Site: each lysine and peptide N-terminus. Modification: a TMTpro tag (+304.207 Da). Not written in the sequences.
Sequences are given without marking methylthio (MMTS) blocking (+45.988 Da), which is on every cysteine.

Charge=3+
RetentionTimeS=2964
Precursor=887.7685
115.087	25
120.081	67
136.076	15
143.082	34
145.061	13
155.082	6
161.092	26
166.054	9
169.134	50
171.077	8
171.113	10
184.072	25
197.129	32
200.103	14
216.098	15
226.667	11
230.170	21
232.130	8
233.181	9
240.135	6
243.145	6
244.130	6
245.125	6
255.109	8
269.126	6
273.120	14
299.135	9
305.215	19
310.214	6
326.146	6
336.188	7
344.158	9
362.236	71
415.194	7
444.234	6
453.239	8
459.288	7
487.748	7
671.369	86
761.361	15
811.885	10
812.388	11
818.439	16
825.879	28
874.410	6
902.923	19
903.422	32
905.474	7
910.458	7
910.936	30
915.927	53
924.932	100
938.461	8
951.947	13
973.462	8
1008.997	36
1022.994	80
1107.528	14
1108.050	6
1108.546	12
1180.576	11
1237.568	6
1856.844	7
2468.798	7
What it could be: {"GPPDFSSDEEREPTPVLGSGAAAA": "almost certain"}
Mods: only the fixed ones; Molecular formula: C108[13C]7H178N28[15N]2O42; Calculated mass: 2660.2890 Da; Intensity explained: 66%; From protein: Lamina-associated polypeptide 2, isoform alpha (TMPO, P42166); Position in protein: 61-84; Species: Homo sapiens; Observed mass: 2660.284 Da; Termini: one end was not made by the enzyme
Assignments: 120.081 is F immonium; 143.082 is y2-H2O+; 145.061 is int(GS); 161.092 is y2+; 169.134 is int(PV-CO); 171.113 is int(LG); 197.129 is int(PV); 200.103 is int(GAA); 216.098 is int(SGA); 232.130 is y3+; 273.120 is int(GSGA); 305.215 is cleaved tag; 310.214 is int(PVL); 362.236 is b1+; 415.194 is int(EER); 459.288 is b2+; 671.369 is b4+; 761.361 is b11++; 818.439 is b5+; 825.879 is b12++; 874.410 is b13++; 905.474 is b6+; 915.927 is b14-H2O++; 924.932 is b14++; 973.462 is b15++; 1022.994 is b16++; 1107.528 is b8+; 1108.050 is b18++; 1108.546 is b18++ 13C

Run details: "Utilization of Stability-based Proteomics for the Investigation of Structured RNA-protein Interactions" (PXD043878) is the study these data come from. The biological source of the sample is Homo sapiens. For digestion, trypsin was used. MS/MS on Orbitrap Exploris 480, fragmentation by HCD.